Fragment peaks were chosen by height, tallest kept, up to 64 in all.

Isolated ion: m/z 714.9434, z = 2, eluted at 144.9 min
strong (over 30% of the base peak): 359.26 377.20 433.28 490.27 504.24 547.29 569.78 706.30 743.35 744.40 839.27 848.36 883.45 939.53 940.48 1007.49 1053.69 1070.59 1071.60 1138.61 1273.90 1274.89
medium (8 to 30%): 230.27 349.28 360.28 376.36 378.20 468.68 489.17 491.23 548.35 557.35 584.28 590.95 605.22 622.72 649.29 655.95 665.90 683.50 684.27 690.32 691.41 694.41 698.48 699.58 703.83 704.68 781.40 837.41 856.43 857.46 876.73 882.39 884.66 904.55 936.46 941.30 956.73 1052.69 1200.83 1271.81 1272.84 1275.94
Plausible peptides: {"(+229.16)-FLGPVLVDLAR": 0.99}
Calculated monoisotopic mass: 1427.8703 Da
Error: +1.3 ppm
Share of listed intensity explained: 24%
Backbone bonds with an ion: 6 of 10
Protein match: E3 ubiquitin-protein ligase (PAPYR_5673, A0ABQ8UGX6)
Order taken from the database: P4-V5, V7-D8, L9-R11
Peaks accounted for:
ion	m/z
a1	349.28
y3	359.26
y3 iso1	360.28
b1	377.20
b1 iso1	378.20
b2	490.27
b3	547.29
b5	743.35
b6	856.43
y8	882.39
y9	939.53
y10	1052.69
b8	1070.59

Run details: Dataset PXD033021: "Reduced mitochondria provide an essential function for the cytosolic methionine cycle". Source species: Paratrimastix pyriformis. The sample: material: cells; tmt channels: differential centrifugation subcellular fractions (LOPIT). Peptides were generated by digestion with trypsin. Acquired on Orbitrap Fusion with CID. MS2 resolution: low (0.5 m/z tolerance).